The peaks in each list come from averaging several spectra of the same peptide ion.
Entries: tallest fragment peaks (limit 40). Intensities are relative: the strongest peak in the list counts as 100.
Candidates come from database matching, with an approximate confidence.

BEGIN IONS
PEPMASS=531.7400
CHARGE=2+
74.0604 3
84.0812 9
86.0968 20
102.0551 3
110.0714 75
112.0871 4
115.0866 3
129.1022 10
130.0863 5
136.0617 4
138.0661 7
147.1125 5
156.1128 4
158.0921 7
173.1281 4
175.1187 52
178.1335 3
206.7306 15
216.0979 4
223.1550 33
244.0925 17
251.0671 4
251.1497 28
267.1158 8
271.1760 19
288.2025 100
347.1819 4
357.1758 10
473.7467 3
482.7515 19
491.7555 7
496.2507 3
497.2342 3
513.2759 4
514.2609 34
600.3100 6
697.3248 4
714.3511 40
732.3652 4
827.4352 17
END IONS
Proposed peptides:
  HLNS[Phospho]GGELR (prob. 0.99)
Theoretical neutral mass: 1061.4655 Da
Matched intensity: 81%
Bond coverage: 3 of 8
Residues whose order the peaks leave open: H1-L2, N3-E7
Fragment ions: imm(L/I) 86.10, imm(E) 102.06, imm(H) 110.07, imm(R-17) 112.09, y1-17 158.09, y1 175.12, a2 223.16, internal GGE 244.09, b2 251.15, y2-17 271.18, y2 288.20, b3-18 347.18, internal GGEL 357.18, p-98(2+) 482.75, y5-18 513.28, y5-17 514.26, y6-98 600.31, y7-98 714.35, y8-98 827.44

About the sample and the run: The sample derives from Escherichia coli. Acquired with HCD fragmentation.